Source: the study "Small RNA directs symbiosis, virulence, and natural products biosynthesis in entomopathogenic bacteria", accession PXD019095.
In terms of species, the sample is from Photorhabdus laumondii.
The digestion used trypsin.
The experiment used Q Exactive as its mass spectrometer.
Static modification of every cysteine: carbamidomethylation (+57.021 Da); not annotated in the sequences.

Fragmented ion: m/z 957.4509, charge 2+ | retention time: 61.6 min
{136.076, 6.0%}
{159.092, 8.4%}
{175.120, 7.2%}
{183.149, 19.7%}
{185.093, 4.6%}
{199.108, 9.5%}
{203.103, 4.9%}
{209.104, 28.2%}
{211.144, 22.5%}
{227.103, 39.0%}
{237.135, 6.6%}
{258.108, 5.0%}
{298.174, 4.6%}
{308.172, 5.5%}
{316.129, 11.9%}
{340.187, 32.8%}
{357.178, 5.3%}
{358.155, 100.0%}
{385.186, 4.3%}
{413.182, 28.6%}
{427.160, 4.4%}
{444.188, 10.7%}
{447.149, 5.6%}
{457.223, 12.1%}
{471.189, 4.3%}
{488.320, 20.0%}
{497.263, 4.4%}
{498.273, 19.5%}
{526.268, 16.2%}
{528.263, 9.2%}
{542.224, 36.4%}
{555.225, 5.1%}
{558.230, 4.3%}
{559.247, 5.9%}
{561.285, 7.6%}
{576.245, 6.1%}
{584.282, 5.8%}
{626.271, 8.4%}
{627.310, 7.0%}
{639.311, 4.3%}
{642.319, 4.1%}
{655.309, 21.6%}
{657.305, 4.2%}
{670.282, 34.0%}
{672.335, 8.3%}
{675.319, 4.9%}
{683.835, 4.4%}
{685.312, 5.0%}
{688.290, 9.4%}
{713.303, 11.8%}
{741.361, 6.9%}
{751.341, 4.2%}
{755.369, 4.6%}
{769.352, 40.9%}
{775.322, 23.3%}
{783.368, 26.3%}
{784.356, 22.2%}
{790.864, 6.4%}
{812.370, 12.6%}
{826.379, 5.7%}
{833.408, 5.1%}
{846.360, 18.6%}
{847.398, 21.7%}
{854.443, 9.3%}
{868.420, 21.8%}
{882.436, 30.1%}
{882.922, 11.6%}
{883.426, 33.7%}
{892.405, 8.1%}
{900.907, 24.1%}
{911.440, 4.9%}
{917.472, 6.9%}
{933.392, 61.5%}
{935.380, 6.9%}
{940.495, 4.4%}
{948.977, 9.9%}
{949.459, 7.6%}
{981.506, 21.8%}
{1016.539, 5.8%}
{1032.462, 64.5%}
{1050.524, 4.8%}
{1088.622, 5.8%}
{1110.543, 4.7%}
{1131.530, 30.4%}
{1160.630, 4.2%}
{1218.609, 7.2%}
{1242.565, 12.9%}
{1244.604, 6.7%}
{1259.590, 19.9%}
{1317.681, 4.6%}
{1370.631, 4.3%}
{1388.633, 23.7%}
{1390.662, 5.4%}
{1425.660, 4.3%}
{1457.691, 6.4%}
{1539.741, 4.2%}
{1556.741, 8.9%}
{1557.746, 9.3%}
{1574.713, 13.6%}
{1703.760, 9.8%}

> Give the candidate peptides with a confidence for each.
IPEWEQVVSASCAVHAM
Est. probability: 99%
Next best: n/a

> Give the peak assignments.
  358.155 y3
  1032.462 y10
  933.392 y9
  769.352 int(PEWEQV)
  227.103 int(PE)
  542.224 int(PEWE)
  670.282 int(PEWEQ)
  883.426 b7 13C
  340.187 b3
  1131.530 y11
  882.436 b7
  413.182 int(PEW)
  209.104 int(HA)
  783.368 b6
  900.907 y16^2+
  1388.633 y13
  775.322 y7
  211.144 b2
  981.506 b8
  847.398 b15^2+
  655.309 b5
  1259.590 y12
  183.149 a2
  498.273 a4
  846.360 y8
  526.268 b4
  1574.713 y14
  1242.565 y12-NH3
  457.223 y4
  316.129 int(EW)
  882.922 b16^2+
  444.188 int(WEQ)
  1703.760 y15
  199.108 int(PE-CO)
  688.290 y6
  1557.746 b14 13C
  854.443 a7
  528.263 y5
  1556.741 b14
  159.092 Imm-W
  627.310 a5
  237.135 int(VH)
  308.172 int(AVH)
  357.178 int(EQV)
  258.108 int(EQ)
  1050.524 b9-H2O
  755.369 a6
  1370.631 y13-H2O

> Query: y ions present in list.
y3, y4, y5, y6, y7, y8, y9, y10, y11, y12, y13, y14, y15 and y16.

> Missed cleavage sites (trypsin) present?
No, none.